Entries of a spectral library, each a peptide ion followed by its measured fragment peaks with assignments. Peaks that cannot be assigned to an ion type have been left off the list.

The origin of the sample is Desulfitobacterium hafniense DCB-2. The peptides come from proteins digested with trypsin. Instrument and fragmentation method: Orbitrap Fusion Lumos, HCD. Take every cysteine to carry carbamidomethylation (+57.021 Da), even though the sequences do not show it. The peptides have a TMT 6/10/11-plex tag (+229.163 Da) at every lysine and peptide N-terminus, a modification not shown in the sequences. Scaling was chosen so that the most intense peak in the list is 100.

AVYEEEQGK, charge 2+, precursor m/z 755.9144
136.076, 4 = Y immonium
230.171, 100 = tag ion
235.145, 3 = internal VY-CO
241.082, 2 = internal EE-H2O
259.093, 3 = internal EE
263.140, 2 = internal VY
265.119, 2 = internal YE-CO
273.213, 36 = a1
293.114, 5 = internal YE
301.208, 79 = b1
372.282, 25 = a2
376.277, 15 = y1
400.277, 58 = b2
422.157, 4 = internal YEE
433.299, 36 = y2
535.346, 9 = a3
543.347, 2 = y3-H2O
544.331, 8 = y3-NH3
561.358, 28 = y3
563.341, 28 = b3
664.389, 11 = a4
672.390, 5 = y4-H2O
690.401, 24 = y4
692.384, 38 = b4
746.908, 8 = parent-H2O^2
793.432, 13 = a5
801.434, 6 = y5-H2O
819.444, 26 = y5
821.427, 35 = b5
922.475, 10 = a6
930.476, 6 = y6-H2O
948.487, 27 = y6
950.470, 37 = b6
1050.534, 8 = a7
1078.529, 21 = b7
1093.541, 2 = y7-H2O
1094.527, 2 = y7-NH3
1111.551, 55 = y7
1135.551, 10 = b8
1192.607, 2 = y8-H2O
1210.619, 29 = y8
Match confidence: 0.99

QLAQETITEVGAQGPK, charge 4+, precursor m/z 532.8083
101.071, 15 = Q immonium
102.055, 16 = E immonium
230.171, 88 = tag ion
237.169, 19 = y2^2
358.231, 27 = b1
376.277, 100 = y1
471.315, 36 = b2
473.331, 48 = y2
530.352, 50 = y3
542.353, 39 = b3
641.386, 10 = y4-NH3
658.409, 8 = y4
670.412, 38 = b4
786.474, 12 = y6
799.455, 23 = b5
882.493, 8 = b6-H2O
900.503, 20 = b6
Match confidence: 0.99

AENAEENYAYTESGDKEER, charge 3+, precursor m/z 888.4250
102.055, 11 = E immonium
136.076, 76 = Y immonium
158.093, 5 = y1-NH3
175.120, 31 = y1
201.088, 5 = internal AE
226.083, 9 = internal EN-H2O
230.171, 58 = tag ion
241.083, 5 = internal EE-H2O
244.094, 10 = internal EN
259.094, 5 = internal EE
273.214, 15 = a1
301.209, 19 = b1
304.163, 35 = y2
315.131, 6 = internal ENA
395.737, 33 = y4^2
402.257, 9 = a2
430.252, 29 = b2
487.310, 8 = internal KE
516.301, 8 = a3
525.278, 15 = y7^2
544.296, 42 = b3
587.338, 15 = a4
615.333, 49 = b4
640.323, 6 = y9^2
716.381, 14 = a5
721.855, 8 = y10^2
744.376, 71 = b5
757.374, 7 = y11^2
773.440, 10 = y4-NH3
790.466, 36 = y4
845.424, 12 = a6
873.420, 66 = b6
882.754, 11 = parent-NH3^3
959.468, 13 = a7
960.457, 6 = y14^2
962.515, 11 = y6
970.438, 8 = b7-NH3
987.463, 100 = b7
1032.522, 8 = y7-NH3
1049.547, 27 = y7
1122.531, 15 = a8
1150.527, 28 = b8
1160.580, 5 = y8-H2O
1161.569, 6 = y8-NH3
1178.590, 17 = y8
1221.564, 23 = b9
1262.615, 9 = y9-NH3
1279.638, 34 = y9
1384.627, 6 = b10
1425.679, 7 = y10-NH3
1442.701, 30 = y10
1513.739, 21 = y11
Match confidence: 0.99